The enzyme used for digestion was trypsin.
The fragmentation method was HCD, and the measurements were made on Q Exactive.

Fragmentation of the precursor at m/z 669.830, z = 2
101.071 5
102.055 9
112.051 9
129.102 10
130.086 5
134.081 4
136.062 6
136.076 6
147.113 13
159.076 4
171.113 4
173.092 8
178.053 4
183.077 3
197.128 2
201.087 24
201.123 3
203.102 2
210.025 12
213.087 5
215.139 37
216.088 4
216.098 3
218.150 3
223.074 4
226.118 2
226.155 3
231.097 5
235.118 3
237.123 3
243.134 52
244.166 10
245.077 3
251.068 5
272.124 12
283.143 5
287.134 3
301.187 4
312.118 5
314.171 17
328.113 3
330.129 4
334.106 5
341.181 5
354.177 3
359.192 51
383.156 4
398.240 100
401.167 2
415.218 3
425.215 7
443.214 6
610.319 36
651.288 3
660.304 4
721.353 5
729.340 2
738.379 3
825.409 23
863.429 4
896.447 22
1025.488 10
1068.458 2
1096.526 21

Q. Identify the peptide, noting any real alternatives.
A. LEAEASQPDPGPK
How sure: near certain

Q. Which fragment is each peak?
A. 101.071 immonium Q; 102.055 immonium E; 129.102 y1-H2O; 130.086 y1-NH3; 147.113 y1; 159.076 internal AS; 173.092 internal EA-CO; 183.077 internal EA-H2O; 201.087 internal EA; 213.087 internal PD; 215.139 a2; 216.098 internal SQ; 226.118 internal QP; 226.155 y2-H2O; 243.134 b2; 244.166 y2; 272.124 internal AEA; 287.134 internal ASQ; 301.187 y3; 312.118 internal EAE-H2O; 314.171 b3; 330.129 internal EAE; 398.240 y4; 401.167 internal EAEA; 415.218 a4; 443.214 b4; 610.319 y6; 721.353 y7-NH3; 729.340 b7; 738.379 y7; 825.409 y8; 896.447 y9; 1025.488 y10; 1096.526 y11

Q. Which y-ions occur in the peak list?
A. y1, y2, y3, y4, y6, y7, y8, y9, y10 and y11.

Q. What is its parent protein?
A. NECAP PHear domain-containing protein (PLOB_00026835, A0ABN8NQQ7), residues 133 to 145.

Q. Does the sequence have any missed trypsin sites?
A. None present.